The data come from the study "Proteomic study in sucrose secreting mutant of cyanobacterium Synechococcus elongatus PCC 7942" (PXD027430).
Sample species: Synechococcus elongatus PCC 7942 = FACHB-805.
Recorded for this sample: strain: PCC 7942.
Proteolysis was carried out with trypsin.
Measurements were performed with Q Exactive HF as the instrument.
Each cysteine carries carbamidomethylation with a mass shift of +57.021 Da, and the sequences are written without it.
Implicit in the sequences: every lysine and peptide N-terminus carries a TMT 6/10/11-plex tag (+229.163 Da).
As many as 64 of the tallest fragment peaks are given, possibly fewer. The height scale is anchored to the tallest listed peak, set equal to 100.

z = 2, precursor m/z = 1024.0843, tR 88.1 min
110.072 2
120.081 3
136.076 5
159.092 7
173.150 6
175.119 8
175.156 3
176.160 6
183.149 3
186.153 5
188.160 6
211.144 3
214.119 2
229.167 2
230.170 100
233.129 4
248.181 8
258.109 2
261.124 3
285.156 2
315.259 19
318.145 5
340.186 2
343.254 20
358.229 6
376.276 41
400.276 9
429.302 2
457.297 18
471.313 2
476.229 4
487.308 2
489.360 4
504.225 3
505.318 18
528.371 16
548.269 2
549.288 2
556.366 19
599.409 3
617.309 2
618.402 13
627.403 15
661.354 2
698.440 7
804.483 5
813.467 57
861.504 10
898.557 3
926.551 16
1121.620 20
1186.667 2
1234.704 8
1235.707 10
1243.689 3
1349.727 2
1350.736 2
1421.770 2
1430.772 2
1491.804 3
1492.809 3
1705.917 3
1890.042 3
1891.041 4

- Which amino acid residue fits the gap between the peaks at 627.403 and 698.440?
  Subtraction gives 71.037, which matches the residue mass of alanine (A) (71.037).

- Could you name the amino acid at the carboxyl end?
  Lysine, i.e. K.

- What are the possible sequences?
  - IGGVAADLPYGWLEK (confidence 99%)

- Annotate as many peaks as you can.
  {"230.170": "whole tag", "813.467": "b7", "376.276": "y1", "1121.620": "y7", "343.254": "b1", "315.259": "a1", "556.366": "b4", "457.297": "b3", "505.318": "y2", "528.371": "a4", "926.551": "b8", "627.403": "b5", "618.402": "y3", "1235.707": "y8 M+1", "861.504": "y5", "400.276": "b2", "1234.704": "y8", "698.440": "b6", "159.092": "imm W", "136.076": "imm Y", "318.145": "internal PYG", "804.483": "y4", "233.129": "internal PY-CO", "261.124": "internal PY", "504.225": "internal PYGW", "1243.689": "b11", "183.149": "internal LP-CO", "1492.809": "y11 M+1", "1491.804": "y11", "898.557": "a8", "599.409": "a5", "211.144": "internal LP", "487.308": "y2-H2O", "1350.736": "y9 M+1", "1186.667": "b10", "258.109": "internal AAD", "1349.727": "y9", "429.302": "a3", "617.309": "internal PYGWL", "285.156": "internal GGVA", "214.119": "internal GGV"}

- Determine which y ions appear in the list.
  y1, y2, y3, y4, y5, y7, y8, y9 and y11.

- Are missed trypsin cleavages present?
  It has none.

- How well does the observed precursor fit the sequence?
  The m/z calculates to 1024.0851, so the error is -0.7 ppm.